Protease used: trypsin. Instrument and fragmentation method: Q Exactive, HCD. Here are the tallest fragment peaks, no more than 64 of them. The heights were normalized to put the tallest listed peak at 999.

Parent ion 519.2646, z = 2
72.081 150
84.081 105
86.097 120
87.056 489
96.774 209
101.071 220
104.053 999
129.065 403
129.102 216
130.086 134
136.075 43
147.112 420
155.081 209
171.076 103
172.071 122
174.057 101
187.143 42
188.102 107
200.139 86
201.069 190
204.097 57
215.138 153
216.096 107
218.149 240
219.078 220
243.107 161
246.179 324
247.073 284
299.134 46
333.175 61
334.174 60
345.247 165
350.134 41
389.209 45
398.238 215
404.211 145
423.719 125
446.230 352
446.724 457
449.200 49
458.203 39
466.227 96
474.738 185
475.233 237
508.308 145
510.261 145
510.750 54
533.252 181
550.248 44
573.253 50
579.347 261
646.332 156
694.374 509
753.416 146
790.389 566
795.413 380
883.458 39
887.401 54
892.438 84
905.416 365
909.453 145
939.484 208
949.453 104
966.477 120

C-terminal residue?
Lysine (K).

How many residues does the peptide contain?
Residue count: 10.

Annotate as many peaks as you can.
imm V (72.08), imm K-NH3 (84.08), imm N (87.06), a2 (101.07), b2 (129.07), y1-H2O (129.10), y1-NH3 (130.09), imm Y (136.08), y1 (147.11), int. GN (172.07), int. NT-CO (188.10), int. NT (216.10), b3 (243.11), y2 (246.18), int. AYV (334.17), y3 (345.25), int. DAY (350.13), y7-H2O²⁺ (389.21), y8-H2O²⁺ (446.23), y8-NH3²⁺ (446.72), int. DAYV (449.20), y9-H2O²⁺ (474.74), y9-NH3²⁺ (475.23), y4 (508.31), p-H2O²⁺ (510.26), p-NH3²⁺ (510.75), y5 (579.35), y6 (694.37), y7 (795.41), y8-NH3 (892.44), y8 (909.45), y9-NH3 (949.45), y9 (966.48)

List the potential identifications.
{"AGNTDAYVVK": "99%"}

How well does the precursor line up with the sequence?
Theoretical m/z 519.2667; mass error -4.1 ppm.

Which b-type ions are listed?
b2 and b3.

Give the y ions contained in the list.
y1, y2, y3, y4, y5, y6, y7, y8 and y9.